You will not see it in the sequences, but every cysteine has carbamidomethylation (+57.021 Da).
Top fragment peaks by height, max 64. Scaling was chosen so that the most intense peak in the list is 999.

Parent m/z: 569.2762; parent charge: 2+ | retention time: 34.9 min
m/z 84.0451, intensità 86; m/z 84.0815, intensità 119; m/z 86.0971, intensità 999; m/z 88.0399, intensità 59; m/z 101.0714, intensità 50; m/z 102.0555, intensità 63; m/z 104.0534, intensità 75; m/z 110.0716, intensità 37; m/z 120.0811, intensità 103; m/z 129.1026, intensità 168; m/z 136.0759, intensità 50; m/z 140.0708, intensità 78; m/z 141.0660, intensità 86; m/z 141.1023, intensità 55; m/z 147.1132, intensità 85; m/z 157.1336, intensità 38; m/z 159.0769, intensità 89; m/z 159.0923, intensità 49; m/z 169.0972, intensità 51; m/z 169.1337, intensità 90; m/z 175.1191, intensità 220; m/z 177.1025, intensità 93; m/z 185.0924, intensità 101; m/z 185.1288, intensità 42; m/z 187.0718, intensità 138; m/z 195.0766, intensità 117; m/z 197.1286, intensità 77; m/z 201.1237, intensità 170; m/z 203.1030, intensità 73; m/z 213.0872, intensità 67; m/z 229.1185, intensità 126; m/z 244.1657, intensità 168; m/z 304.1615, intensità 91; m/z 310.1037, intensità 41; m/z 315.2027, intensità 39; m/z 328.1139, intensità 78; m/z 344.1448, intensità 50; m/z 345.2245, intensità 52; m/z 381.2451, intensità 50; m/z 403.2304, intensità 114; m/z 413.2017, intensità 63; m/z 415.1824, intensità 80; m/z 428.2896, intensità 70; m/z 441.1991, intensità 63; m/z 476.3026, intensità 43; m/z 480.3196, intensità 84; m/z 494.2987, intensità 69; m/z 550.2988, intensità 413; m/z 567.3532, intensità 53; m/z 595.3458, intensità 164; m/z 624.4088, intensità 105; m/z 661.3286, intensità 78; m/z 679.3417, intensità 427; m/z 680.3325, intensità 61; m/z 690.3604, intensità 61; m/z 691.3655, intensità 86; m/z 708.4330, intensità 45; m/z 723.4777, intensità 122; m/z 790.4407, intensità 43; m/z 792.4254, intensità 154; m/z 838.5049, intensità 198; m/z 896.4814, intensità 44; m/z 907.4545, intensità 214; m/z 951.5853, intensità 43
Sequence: ETDLEFVER
Confidence: secure, 99%
Alternative assignments: none
Modified residues: none
Formula: C49H76N12O19
Monoisotopic mass: 1136.5350 Da
Error: +2.5 ppm
Matched intensity: 51%
Precursor neutral mass: 1136.538 Da
Annotation: 175.1191 is y_1; 304.1615 is y_2; 403.2304 is y_3; 550.2988 is y_4; 679.3417 is y_5; 792.4254 is y_6; 907.4545 is y_7; 661.3286 is y_5-H2O; 213.0872 is b_2-H2O; 328.1139 is b_3-H2O; 441.1991 is b_4-H2O; 102.0555 is a_1; 203.1030 is a_2; 201.1237 is int DL-CO; 229.1185 is int DL; 84.0451 is immonium E-H2O; 86.0971 is immonium L/I; 88.0399 is immonium D; 120.0811 is immonium F

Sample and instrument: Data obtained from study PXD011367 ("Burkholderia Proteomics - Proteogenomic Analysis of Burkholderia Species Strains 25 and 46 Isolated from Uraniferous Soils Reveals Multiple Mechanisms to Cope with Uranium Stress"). Species sampled: Burkholderia sp. H5.7(2011). Conditions of this sample: strain: SRS-46; genome: SAMN08567954; material: cells; treatment: untreated (no uranium); dose: 0 µM uranium; time: 1 day; medium: 4 M medium with 0.04% yeast extract. Proteins were proteolysed with trypsin. MS instrument: Q Exactive.